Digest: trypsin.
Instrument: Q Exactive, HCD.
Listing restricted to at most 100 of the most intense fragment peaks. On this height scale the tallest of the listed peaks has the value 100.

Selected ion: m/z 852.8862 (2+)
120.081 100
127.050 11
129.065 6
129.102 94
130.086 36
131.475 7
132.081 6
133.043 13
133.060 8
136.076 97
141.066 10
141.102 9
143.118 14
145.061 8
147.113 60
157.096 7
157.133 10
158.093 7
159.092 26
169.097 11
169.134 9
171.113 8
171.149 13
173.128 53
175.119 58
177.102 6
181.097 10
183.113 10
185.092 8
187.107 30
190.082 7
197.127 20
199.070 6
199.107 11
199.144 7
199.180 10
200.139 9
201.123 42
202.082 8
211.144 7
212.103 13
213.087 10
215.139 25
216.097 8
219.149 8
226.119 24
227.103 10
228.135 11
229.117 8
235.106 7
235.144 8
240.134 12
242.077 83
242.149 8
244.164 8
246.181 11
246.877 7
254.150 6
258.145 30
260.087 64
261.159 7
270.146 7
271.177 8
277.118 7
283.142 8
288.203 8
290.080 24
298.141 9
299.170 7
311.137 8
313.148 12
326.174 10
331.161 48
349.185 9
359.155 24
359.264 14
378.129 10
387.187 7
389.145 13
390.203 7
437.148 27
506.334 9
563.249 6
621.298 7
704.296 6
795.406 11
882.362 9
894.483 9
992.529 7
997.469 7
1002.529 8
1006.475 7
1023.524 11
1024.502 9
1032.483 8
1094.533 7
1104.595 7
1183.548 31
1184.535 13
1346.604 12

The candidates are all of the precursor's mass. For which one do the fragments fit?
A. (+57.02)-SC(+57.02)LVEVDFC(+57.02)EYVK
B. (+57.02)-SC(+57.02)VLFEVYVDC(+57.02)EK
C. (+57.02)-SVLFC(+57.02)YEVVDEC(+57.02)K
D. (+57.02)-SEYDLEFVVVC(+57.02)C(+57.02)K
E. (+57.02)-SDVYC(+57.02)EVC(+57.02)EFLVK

Select E ((+57.02)-SDVYC(+57.02)EVC(+57.02)EFLVK). Matched fragment ions of the b and y series: 3 for A, 2 for B, 2 for C, 2 for D and 12 for E.

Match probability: 90%
Identified fragments: 147.113: y1; 246.181: y2; 359.264: y3; 506.334: y4; 795.406: y6; 894.483: y7; 1023.524: y8; 1183.548: y9; 1346.604: y10; 145.061: b1; 260.087: b2; 359.155: b3; 129.102: y1-H2O; 130.086: y1-NH3; 242.077: b2-H2O; 331.161: a3; 390.203: int. EFL; 437.148: int. C(+57.02)EF; 120.081: immonium F; 133.043: immonium C(cam); 136.076: immonium Y